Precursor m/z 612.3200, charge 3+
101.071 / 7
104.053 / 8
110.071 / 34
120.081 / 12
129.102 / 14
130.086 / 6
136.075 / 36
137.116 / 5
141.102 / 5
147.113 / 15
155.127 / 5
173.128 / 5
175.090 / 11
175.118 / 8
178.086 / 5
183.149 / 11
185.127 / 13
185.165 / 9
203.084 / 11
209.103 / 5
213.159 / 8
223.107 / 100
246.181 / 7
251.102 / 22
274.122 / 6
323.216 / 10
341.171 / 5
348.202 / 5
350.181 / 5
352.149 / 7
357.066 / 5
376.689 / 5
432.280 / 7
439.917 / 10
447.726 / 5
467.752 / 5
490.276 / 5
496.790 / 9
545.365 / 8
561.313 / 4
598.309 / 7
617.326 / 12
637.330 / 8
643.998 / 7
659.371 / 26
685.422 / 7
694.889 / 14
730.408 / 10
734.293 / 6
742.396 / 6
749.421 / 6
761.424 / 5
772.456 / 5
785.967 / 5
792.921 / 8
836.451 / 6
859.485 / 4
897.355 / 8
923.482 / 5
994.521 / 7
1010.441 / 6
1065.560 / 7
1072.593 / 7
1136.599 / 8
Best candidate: SYTPLHAAASSGM[Oxidation]ISVVK
Conf.: 0.99
Molecular formula: C80H131N21O26S
Share of listed intensity explained: 59%
Bonds covered: 14 of 17
Taxon: Homo sapiens
Observed mass: 1833.938 Da
Interpreted peaks: imm M = 104.053, imm H = 110.071, y1-H2O = 129.102, y1-NH3 = 130.086, imm Y = 136.075, y1 = 147.113, y3++ = 173.128, int HA = 209.103, a2 = 223.107, y2 = 246.181, b2 = 251.102, b6-H2O++ = 341.171, int PLH = 348.202, b3 = 352.149, b7-H2O++ = 376.689, y4 = 432.280, b9-H2O++ = 447.726, int PLHAA = 490.276, y5 = 545.365, int PLHAAA = 561.313, y13++ = 637.330, y7-CH4SO = 685.422, y15++ = 742.396, y7 = 749.421, y8-CH4SO = 772.456, y16++ = 792.921, y8 = 836.451, y9-CH4SO = 859.485, y9 = 923.482, y10 = 994.521, y11 = 1065.560, y12-CH4SO = 1072.593, y12 = 1136.599

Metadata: The sample was prepared from Homo sapiens. Conditions of this sample: strain: HEK293; material: cells; method: SILAC labelling; fraction: 03. Proteins were cut into peptides with trypsin. Fragmentation | HCD.